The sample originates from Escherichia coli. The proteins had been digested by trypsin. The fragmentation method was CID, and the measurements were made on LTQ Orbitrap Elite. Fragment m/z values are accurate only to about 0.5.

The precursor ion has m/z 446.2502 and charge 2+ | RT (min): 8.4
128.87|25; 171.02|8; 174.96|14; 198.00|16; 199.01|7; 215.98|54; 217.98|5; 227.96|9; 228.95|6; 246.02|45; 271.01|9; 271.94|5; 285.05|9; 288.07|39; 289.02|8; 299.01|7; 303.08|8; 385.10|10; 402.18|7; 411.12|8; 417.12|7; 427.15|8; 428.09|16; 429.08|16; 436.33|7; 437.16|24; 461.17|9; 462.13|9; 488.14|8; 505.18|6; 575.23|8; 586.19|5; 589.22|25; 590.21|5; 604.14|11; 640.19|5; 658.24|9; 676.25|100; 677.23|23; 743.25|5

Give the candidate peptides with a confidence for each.
SKSTAEIR
Match confidence: 99%

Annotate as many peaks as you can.
174.96 → y1
288.07 → y2
417.12 → y3
488.14 → y4
589.22 → y5
676.25 → y6
215.98 → b2
303.08 → b3
604.14 → b6
271.01 → y2-NH3
658.24 → y6-H2O
198.00 → b2-H2O
285.05 → b3-H2O
586.19 → b6-H2O
437.16 → precursor-H2O^2+
590.21 → y5 iso1
677.23 → y6 iso1

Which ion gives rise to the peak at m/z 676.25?
m/z 676.25 is labelled y6, which refers to the last 6 residues (STAEIR), charge 1+.

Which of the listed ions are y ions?
y1, y2, y3, y4, y5 and y6.